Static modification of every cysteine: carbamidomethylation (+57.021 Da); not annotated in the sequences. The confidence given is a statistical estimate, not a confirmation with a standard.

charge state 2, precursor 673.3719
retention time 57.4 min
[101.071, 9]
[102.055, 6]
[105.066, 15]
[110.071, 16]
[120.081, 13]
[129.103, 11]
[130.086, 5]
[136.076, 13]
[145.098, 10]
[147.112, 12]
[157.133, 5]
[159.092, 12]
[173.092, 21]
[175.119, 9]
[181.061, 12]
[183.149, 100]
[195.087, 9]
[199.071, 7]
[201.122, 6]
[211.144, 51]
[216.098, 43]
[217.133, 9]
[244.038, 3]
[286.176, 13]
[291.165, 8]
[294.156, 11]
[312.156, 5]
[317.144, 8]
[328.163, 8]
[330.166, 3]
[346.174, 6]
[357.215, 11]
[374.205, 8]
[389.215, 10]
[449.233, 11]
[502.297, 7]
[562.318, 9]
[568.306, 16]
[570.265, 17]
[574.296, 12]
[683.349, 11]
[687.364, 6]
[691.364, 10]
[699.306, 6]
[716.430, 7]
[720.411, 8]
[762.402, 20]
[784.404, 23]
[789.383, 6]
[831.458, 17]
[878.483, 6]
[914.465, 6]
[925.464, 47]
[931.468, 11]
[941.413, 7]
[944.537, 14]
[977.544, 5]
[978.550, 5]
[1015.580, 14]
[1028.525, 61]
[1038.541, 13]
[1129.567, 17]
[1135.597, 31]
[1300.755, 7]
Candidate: PLPLYAEISASGK
Assignment confidence: 99%
Lower-ranked matches: none
Modifications: none
Formula: C62H100N14O19
Monoisotopic mass: 1344.7289 Da
Explained intensity: 46%
Protein: GH05406p (mRpS30, Q9VXP3)
Taxon: Drosophila melanogaster
Precursor neutral mass: 1344.729 Da
Residues whose order the peaks leave open: P1-L2, S9-A10, S11-G12
Peak assignments: y1 147.112, y3 291.165, y5 449.233, y6 562.318, y7 691.364, y8 762.402, y9 925.464, y10 1038.541, y11 1135.597, y11^2 568.306, b2 211.144, y1-H2O 129.103, y1-NH3 130.086, a2 183.149, internal ASG 216.098, internal EIS-H2O 312.156, internal EIS 330.166, internal PLY 374.205, imm. E 102.055, imm. Y 136.076

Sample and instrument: The biological material was derived from Drosophila melanogaster. Sample details: material: flight muscle. The peptides come from proteins digested with trypsin. Fragmentation by HCD; spectra measured on Q Exactive HF.